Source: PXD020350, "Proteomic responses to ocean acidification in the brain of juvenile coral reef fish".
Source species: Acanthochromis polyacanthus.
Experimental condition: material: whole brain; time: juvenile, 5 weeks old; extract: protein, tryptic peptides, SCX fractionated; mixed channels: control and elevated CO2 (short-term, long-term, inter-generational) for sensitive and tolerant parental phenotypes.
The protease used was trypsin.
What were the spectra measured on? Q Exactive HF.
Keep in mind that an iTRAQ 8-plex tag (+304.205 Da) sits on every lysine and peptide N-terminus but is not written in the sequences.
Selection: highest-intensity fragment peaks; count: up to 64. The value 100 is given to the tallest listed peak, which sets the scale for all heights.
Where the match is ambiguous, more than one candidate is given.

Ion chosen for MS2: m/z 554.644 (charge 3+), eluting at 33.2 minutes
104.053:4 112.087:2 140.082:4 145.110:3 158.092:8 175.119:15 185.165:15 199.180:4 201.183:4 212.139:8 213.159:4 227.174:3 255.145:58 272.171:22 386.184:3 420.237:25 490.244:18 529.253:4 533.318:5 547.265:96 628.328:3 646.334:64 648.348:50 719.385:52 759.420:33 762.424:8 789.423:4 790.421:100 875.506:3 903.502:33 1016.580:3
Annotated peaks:
104.053	imm(M)
112.087	imm(R-NH3)
158.092	y1-NH3
175.119	y1
185.165	int(LV-CO)
199.180	int(IL-CO)
213.159	int(LV)
227.174	int(IL)
255.145	y2-NH3
272.171	y2
386.184	y3-NH3
420.237	b1
490.244	y4
529.253	y5-H2O
533.318	b2
547.265	y5
628.328	y6-H2O
646.334	y6
648.348	b3
719.385	b4
759.420	y7
762.424	a5
790.421	b5
875.506	a6
903.502	b6
1016.580	b7
Top hit: DIDAAILVGSMPR (0.70); alternatively DLDAAILVGSMPR (0.30)
The I/L forms fit the peaks equally well.